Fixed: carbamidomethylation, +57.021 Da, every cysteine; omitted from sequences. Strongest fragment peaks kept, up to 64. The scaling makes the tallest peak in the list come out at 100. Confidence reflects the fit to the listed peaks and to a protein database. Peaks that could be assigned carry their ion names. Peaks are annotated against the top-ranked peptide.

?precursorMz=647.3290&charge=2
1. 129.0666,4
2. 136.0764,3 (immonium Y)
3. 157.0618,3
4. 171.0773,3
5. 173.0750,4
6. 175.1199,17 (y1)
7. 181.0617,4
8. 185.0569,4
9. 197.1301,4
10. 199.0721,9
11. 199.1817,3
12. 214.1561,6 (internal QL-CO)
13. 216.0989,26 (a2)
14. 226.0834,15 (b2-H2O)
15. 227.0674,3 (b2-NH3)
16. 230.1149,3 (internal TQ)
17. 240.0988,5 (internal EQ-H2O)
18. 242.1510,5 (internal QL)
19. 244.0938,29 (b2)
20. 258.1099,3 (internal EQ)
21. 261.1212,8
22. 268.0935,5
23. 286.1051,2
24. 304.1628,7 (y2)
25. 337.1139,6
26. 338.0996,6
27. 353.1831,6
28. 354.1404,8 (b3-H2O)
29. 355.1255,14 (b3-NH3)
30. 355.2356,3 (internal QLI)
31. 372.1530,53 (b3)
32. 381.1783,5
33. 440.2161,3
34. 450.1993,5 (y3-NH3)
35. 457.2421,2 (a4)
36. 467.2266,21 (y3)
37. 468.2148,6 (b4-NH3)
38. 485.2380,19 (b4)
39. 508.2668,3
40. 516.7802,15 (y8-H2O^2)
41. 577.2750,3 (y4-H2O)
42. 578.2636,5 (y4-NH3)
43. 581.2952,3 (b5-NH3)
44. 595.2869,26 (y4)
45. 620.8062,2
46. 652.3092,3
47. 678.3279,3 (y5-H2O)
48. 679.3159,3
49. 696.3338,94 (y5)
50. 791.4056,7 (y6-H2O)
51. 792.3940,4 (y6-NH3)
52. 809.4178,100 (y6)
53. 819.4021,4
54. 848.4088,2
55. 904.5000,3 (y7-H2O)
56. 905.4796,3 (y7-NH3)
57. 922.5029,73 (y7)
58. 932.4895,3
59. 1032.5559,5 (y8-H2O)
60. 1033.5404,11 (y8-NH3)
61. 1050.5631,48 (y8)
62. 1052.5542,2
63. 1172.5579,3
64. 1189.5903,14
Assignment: NEQLITQYER
ID confidence: weak
Other candidates: NEQLLTQYER (weak)
I/L variants: identical fragment masses.
Precursor neutral mass: 1292.643 Da

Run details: This sample is of Homo sapiens origin. The experiment used HCD for fragmentation.